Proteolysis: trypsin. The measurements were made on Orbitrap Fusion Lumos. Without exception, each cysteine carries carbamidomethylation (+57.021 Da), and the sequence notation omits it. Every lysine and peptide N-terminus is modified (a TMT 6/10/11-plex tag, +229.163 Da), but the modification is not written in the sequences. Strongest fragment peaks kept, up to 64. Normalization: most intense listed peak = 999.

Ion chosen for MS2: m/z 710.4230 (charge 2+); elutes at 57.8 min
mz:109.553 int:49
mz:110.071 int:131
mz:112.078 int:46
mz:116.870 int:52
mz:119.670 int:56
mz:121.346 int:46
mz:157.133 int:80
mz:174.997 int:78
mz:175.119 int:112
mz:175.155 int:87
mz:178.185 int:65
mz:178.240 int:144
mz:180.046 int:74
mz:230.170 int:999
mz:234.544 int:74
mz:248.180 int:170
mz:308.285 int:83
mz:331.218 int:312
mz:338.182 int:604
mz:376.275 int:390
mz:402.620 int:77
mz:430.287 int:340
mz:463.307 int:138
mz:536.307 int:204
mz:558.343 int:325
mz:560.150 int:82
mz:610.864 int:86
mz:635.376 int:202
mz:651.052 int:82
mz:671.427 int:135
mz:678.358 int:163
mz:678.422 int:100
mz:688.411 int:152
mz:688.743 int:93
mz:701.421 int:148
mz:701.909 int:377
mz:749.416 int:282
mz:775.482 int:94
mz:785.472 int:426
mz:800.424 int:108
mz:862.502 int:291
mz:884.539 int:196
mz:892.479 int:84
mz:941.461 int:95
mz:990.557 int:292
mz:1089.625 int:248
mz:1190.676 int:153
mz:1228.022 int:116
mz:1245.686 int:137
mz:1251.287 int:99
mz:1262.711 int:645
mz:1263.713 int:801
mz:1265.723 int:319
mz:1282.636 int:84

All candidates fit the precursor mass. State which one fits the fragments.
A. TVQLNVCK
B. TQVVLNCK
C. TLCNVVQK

Answer: A, TVQLNVCK. Looking at matched b and y ions, we get 13 for A, 7 for B and 3 for C.

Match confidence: very high
Annotated peaks:
230.170  cleaved tag
785.472  b5
376.275  y1
701.909  precursor-NH3^2
430.287  b2
558.343  b3
331.218  b1
990.557  y6
862.502  y5
749.416  y4
1089.625  y7
536.307  y2
635.376  y3
884.539  b6
701.421  precursor-H2O^2
671.427  b4